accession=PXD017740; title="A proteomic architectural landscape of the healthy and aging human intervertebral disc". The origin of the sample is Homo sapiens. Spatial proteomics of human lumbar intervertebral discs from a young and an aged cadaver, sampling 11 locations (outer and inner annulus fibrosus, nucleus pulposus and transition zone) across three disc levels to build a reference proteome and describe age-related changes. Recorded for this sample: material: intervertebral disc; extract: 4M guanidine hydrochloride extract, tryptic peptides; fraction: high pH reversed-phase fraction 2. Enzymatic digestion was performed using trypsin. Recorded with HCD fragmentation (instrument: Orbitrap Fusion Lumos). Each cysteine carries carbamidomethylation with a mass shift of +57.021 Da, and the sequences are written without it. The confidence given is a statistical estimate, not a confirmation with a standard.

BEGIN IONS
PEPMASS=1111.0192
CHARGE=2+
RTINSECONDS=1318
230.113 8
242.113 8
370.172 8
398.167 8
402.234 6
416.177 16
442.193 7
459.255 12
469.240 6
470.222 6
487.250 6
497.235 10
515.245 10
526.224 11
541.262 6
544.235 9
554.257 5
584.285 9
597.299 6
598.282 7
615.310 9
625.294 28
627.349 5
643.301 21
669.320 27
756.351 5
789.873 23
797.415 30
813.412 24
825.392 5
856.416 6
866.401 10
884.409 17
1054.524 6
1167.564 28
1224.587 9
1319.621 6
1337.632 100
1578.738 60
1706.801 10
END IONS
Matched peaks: 230.113 (int(TGA)), 242.113 (int(GAP(+15.99))), 398.167 (b5-H2O), 402.234 (y4), 416.177 (b5), 459.255 (y5), 487.250 (a6), 497.235 (b6-H2O), 515.245 (b6), 554.257 (b7-H2O), 584.285 (y13 2+), 615.310 (a8), 625.294 (b8-H2O), 627.349 (y7), 643.301 (b8), 669.320 (y15 2+), 756.351 (b9), 789.873 (y18 2+), 797.415 (y9), 825.392 (y19 2+), 856.416 (a11), 866.401 (b11-H2O), 884.409 (b11), 1054.524 (y12), 1167.564 (y13), 1224.587 (y14), 1319.621 (y15-H2O), 1337.632 (y15), 1578.738 (y18), 1706.801 (y20)
Sequence: GETGAVGAP(+15.99)GAP(+15.99)GP(+15.99)P(+15.99)GSP(+15.99)GPAGPTGK 70% or something unlisted 30%
Precursor neutral mass: 2220.024 Da